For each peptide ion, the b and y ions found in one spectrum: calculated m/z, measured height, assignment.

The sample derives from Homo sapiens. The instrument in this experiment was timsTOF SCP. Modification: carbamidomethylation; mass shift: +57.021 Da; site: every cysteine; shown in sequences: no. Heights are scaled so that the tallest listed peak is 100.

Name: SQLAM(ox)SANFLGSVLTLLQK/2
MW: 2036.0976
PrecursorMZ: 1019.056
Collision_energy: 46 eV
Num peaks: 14
275.171 87 y2
329.182 97 b3
388.255 100 y3
400.219 46 b4
547.254 55 b5
602.387 41 y5
634.286 31 b6
705.324 76 b7
715.471 79 y6
819.367 45 b8
901.572 55 y8
958.593 55 y9
966.435 27 b9
1071.677 41 y10

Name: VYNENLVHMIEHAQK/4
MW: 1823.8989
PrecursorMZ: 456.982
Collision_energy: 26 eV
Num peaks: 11
346.208 75 y3
483.267 45 y4
497.250 100 y8++
612.310 35 y5
620.267 84 b5
660.348 89 y11++
724.869 76 y12++
725.394 69 y6
856.435 39 y7
993.493 22 y8
1092.562 71 y9

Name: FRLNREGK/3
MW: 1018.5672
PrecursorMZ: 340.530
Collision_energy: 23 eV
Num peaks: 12
302.164 63 y5++
304.177 34 b2
333.177 31 y3
344.206 100 b5++
358.706 59 y6++
408.727 68 b6++
417.261 35 b3
437.238 33 b7++
489.278 43 y4
531.304 45 b4
603.321 29 y5
716.405 62 y6

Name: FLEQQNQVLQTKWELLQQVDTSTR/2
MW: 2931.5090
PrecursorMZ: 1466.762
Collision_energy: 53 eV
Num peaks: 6
464.246 100 y4
678.342 64 y6
806.400 25 y7
888.421 89 b7
1047.543 85 y9
1457.775 8 b12

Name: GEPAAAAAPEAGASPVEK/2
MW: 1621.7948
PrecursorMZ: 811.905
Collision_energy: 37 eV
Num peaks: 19
284.124 21 b3
355.161 28 b4
426.198 25 b5
472.277 27 y4
497.235 18 b6
559.309 16 y5
568.273 44 b7
630.346 39 y6
639.310 100 b8
687.367 14 y7
758.404 24 y8
887.447 11 y9
936.442 16 b11
984.500 42 y10
1055.537 20 y11
1064.501 21 b13
1126.574 21 y12
1197.611 10 y13
1268.648 18 y14

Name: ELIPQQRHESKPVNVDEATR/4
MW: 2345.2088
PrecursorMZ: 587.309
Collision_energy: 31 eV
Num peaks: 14
243.134 41 b2
347.204 63 y3
356.218 60 b3
476.246 56 y4
500.757 81 y9++
591.273 100 y5
690.342 71 y6
741.371 40 y13++
804.385 74 y7
865.489 7 b7
883.451 72 y15++
903.453 63 y8
1000.506 30 y9
1000.513 19 b17++

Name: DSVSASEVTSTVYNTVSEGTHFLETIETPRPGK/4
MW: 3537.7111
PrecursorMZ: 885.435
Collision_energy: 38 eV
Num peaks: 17
302.135 98 b3
389.167 60 b4
392.719 69 y7++
460.204 53 b5
547.236 74 b6
655.389 77 y6
676.278 100 b7
775.347 45 b8
784.431 98 y7
841.947 48 y15++
876.395 20 b9
949.984 40 y17++
998.563 6 y9
999.518 58 y18++
1050.042 25 y19++
1107.063 64 y20++
1188.595 25 y21++

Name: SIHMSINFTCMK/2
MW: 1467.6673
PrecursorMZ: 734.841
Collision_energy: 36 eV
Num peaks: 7
338.182 100 b3
800.343 41 y6
913.427 64 y7
1000.459 38 y8
1031.498 44 b9
1131.500 47 y9
1268.558 50 y10

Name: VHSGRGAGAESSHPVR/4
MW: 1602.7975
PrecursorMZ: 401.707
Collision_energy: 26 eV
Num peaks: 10
371.240 68 y3
381.188 51 b4
461.728 54 b10++
470.236 35 y9++
508.299 27 y4
640.826 29 y13++
682.363 38 y6
684.342 100 y14++
811.406 31 y7
922.449 43 b10

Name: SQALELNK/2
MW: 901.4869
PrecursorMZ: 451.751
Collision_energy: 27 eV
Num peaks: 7
287.135 100 b3
374.240 65 y3
400.219 93 b4
616.366 73 y5
642.346 24 b6
687.404 100 y6
756.389 70 b7